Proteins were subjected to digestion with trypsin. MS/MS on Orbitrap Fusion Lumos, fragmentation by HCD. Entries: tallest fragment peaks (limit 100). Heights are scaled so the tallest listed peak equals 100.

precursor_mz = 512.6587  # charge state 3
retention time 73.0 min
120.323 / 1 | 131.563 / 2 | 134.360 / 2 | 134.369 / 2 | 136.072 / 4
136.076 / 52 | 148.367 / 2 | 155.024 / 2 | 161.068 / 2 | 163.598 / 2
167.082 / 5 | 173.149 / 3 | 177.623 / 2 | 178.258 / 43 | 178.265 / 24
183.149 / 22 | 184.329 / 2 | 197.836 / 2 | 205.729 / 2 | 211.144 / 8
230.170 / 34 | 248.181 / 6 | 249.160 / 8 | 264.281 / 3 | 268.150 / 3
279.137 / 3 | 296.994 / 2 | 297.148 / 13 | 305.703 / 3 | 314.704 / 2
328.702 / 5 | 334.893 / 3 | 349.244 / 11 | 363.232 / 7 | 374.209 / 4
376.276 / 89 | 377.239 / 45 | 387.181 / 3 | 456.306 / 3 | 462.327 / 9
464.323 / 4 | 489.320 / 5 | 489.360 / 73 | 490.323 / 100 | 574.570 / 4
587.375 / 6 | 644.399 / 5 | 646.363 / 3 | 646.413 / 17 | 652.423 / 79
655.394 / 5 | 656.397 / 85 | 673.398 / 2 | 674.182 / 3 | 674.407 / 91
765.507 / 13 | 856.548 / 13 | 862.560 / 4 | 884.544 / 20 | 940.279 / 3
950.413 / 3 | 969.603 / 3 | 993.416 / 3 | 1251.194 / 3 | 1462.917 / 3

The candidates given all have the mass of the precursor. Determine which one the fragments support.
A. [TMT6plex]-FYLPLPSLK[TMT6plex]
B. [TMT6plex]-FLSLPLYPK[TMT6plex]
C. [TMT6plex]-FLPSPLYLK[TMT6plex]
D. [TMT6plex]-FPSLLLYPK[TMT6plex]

[TMT6plex]-FLPSPLYLK[TMT6plex], candidate C.

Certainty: 0.99
What each peak is: 136.076: Imm-Y, 183.149: LP-CO internal, 211.144: LP internal, 230.170: intact tag, 349.244: a1, 374.209: PLY internal, 376.276: y1, 377.239: b1, 462.327: a2, 489.360: y2, 490.323: b2, 587.375: b3, 646.413: a4, 652.423: y3, 656.397: b4-H2O, 674.407: b4, 765.507: y4, 856.548: a6, 862.560: y5, 884.544: b6